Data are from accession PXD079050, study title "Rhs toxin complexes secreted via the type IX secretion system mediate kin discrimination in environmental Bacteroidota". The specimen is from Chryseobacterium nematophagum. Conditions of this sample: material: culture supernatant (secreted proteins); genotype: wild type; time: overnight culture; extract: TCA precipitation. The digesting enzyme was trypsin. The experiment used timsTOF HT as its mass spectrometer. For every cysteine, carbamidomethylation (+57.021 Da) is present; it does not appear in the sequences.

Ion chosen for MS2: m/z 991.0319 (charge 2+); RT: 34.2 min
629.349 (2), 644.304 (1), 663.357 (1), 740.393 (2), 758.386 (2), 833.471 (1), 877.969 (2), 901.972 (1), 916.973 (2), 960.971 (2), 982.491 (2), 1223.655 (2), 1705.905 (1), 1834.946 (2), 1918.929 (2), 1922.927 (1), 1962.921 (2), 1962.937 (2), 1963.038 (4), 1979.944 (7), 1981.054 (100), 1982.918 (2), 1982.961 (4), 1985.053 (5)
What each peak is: 663.357 [y5], 833.471 [y7 +AV], 1223.655 [y11], 758.386 [b7], 1705.905 [b16], 1834.946 [b17 +E], 740.393 [b7-H2O], 1981.054 [p]
Top hit: LDVTN(deam)LTPGVHAVHIHEK
Est. probability: 75%